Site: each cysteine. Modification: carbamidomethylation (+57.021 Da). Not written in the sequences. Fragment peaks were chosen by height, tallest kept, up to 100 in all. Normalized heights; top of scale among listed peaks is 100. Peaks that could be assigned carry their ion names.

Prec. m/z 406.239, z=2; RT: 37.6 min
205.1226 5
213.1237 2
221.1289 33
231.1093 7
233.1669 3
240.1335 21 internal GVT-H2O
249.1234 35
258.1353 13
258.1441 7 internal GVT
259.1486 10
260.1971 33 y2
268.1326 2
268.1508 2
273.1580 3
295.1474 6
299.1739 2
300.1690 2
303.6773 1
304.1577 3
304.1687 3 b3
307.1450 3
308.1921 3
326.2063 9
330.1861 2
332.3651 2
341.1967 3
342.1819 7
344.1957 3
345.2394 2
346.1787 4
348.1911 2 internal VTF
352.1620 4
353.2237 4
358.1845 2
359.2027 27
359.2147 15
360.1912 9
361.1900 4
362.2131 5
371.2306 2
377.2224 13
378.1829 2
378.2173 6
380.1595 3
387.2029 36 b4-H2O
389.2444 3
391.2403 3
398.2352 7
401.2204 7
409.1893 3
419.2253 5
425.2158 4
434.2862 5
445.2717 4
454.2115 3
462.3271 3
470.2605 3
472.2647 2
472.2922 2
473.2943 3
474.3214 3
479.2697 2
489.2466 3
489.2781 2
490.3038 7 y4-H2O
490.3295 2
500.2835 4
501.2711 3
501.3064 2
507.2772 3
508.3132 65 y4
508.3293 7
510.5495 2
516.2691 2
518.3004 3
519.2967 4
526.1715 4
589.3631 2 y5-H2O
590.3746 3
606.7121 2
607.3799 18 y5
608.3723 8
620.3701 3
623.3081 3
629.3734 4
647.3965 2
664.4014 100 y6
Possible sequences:
* FGVTFLK: 90%
Molecular formula: C41H62N8O9 | Intensity explained: 43% | Bonds covered: 4 of 6 | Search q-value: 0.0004 | Species: Caulobacter vibrioides | Neutral mass: 810.463 Da

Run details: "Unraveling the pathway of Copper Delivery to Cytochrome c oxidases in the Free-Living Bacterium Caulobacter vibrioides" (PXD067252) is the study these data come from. The sample originates from Caulobacter vibrioides NA1000. Recorded for this sample: strain: NA1000; material: whole cells. Protease: trypsin. The experiment used timsTOF Pro as its mass spectrometer.